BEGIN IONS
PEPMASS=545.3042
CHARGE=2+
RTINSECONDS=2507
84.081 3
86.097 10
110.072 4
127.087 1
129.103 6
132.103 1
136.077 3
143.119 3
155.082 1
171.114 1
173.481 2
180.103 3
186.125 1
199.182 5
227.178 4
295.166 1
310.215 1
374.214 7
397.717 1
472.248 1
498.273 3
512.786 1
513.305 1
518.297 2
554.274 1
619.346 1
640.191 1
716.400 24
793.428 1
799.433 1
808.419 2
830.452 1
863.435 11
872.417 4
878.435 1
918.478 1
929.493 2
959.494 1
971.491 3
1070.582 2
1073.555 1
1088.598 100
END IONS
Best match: ILM[Oxidation]PTGGGKSL (prob. 99%)
Monoisotopic mass: 1088.5900 Da
Mass error: +3.5 ppm
Share of listed intensity explained: 33%
Backbone bonds with an ion: 5 of 10
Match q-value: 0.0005
Source protein: RecQ-like DNA helicase BLM (BLM, P54132)
Residues: 687-697
Species: Homo sapiens
Stretches of unproven order: G6-S10
Peak identities:
132.103	y1
518.297	y6
619.346	y7
716.400	y8
863.435	y9
227.178	b2
374.214	b3
799.433	y9-CH4SO
959.494	y10-NH3
310.215	b3-CH4SO
199.182	a2
513.305	precursor-CH4SO++
498.273	int(PTGGGK)
84.081	immonium K-NH3
86.097	immonium L/I

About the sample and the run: This one is from Homo sapiens. Recorded for this sample: run type: fraction series; strain: SK-N-MC expressing HLA-A*02:01; material: cells; health: Ewing sarcoma; treatment: untreated; extract: HLA class I peptides (bb7.2 immunoprecipitation); fraction: 9. Was there a digestion step? No, the peptides were measured without protease treatment. The peptides were measured on Orbitrap Fusion.